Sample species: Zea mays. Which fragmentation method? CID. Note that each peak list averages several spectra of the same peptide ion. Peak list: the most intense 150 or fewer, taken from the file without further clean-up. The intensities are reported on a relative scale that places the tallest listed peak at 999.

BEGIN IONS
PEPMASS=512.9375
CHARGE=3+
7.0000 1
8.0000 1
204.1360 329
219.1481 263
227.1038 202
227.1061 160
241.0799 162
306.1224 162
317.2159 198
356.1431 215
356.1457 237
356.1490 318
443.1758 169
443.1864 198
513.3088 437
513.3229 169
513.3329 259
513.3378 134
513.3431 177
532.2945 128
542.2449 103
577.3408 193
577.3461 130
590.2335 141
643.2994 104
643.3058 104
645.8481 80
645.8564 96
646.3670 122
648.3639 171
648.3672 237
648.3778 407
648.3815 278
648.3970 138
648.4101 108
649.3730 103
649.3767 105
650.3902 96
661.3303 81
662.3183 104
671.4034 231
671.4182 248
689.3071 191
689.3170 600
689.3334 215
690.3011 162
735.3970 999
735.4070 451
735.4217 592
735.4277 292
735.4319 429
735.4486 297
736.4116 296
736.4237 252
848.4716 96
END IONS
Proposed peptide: VFSPEEISAM[Oxidation]ILGK 99%
Modifications: oxidation on M10
Elemental formula: C69H113N15O22S
Calculated monoisotopic mass: 1535.7905 Da
Bond coverage: 7 of 13
Order taken from the database: V1-F2, S3-E6, M10-I11, G13-K14
Ions assigned: 204.1360 is y(2), 317.2159 is y(3), 577.3408 is y(5), 648.3778 is y(6), 735.4070 is y(7), 645.8481 is y(12)²⁺, 689.3170 is b(6), 513.3431 is y(5)-CH4SO, 671.4182 is y(7)-CH4SO, 219.1481 is a(2), 661.3303 is a(6), 356.1457 is PEE internal, 443.1758 is SPEE internal